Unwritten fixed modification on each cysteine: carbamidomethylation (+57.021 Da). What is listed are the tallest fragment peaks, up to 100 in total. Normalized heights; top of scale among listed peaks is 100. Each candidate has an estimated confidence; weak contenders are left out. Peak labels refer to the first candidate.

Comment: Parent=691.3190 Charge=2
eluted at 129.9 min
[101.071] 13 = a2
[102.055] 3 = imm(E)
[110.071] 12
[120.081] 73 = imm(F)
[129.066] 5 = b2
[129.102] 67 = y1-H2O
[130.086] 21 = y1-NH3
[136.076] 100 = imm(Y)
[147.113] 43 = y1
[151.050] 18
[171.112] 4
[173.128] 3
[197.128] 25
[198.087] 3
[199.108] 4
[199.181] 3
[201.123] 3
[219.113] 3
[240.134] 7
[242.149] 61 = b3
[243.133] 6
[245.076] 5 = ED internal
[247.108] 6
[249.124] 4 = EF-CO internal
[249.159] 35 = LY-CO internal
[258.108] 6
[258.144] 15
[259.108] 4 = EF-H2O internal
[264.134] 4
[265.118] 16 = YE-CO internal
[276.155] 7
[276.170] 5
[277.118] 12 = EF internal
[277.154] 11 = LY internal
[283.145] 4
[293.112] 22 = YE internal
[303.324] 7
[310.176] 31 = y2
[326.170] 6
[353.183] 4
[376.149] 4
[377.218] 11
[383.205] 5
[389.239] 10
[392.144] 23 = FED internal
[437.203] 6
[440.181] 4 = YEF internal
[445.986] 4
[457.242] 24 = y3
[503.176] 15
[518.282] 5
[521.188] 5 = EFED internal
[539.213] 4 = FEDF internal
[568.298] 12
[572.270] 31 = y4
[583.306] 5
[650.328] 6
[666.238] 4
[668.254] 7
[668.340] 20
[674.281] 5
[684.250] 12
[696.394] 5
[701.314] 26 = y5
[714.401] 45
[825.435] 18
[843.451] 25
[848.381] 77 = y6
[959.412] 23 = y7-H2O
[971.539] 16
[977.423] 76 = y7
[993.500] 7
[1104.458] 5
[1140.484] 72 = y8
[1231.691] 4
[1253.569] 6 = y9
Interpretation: GALYEFEDFYK
How sure: 0.99
Theoretical neutral mass: 1380.6238 Da
Mass error: -0.2 ppm
Explained intensity: 69%
Backbone bonds with an ion: 9 of 10
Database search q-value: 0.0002

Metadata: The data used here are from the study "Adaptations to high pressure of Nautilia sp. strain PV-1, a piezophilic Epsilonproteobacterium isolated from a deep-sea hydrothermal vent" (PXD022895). Taxonomy: Nautilia sp. PV-1. The study examines how hydrostatic pressure affects protein expression in a piezophilic, thermophilic, chemolithoautotrophic deep-sea vent bacterium. Cells were grown in a high-pressure continuous culture at high pressure (20 MPa) and low pressure, and in low-pressure batch culture, and compared by label-free spectral-counting proteomics with two biological and two technical replicates. Experimental condition: strain: PV-1; material: cells; genome: NZ_CP026530. The digestion used trypsin. Mass spectrometer used: Q Exactive HF.